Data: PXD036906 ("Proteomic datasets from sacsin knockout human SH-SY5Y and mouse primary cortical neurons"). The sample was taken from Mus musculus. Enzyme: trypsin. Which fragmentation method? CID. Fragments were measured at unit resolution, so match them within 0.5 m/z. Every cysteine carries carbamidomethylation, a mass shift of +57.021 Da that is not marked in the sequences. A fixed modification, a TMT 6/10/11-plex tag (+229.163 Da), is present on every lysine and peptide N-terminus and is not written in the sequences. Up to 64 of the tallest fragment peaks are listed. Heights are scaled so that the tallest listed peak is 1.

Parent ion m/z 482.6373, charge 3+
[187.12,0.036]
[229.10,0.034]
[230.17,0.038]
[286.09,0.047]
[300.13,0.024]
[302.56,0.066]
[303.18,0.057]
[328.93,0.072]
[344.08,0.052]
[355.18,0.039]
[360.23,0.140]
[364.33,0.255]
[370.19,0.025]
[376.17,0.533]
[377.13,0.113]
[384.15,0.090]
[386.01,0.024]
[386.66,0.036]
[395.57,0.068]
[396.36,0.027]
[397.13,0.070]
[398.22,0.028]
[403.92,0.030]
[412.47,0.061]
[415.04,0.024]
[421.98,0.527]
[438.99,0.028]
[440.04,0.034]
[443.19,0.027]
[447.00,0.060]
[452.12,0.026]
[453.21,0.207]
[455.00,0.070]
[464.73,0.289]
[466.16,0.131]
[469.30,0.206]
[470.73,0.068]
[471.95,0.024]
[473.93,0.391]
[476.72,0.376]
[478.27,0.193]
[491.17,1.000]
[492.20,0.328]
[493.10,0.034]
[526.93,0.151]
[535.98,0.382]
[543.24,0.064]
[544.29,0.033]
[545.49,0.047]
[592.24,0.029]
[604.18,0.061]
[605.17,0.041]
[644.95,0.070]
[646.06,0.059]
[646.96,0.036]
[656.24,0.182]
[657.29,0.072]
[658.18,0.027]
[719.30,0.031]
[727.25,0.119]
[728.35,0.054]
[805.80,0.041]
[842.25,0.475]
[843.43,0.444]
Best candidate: SLLLADLDK
Est. probability: 99%
Formula: C60[13C]8H118N12[15N]2O19
Calculated mass: 1444.8907 Da
Precursor error: -0.4 ppm
Protein: Adenomatous polyposis coli protein (Apc, Q61315)
Taxon: Mus musculus
Observed mass: 1444.890 Da
Order not fixed by the main ion series: S1-L3
Identified fragments:
ion	m/z
y1	376.17
y2	491.17
y3	604.18
y4	719.30
y4(2+)	360.23
y5(2+)	395.57
y6(2+)	452.12
b3	543.24
b4	656.24
b5	727.25
b5(2+)	364.33
b6	842.25
b6(2+)	421.98
b7(2+)	478.27
b8(2+)	535.98
b7-H2O(2+)	469.30
b8-H2O(2+)	526.93
prec-H2O(3+)	476.72
y1 iso1	377.13
y2 iso1	492.20
b4 iso1	657.29
b5 iso1	728.35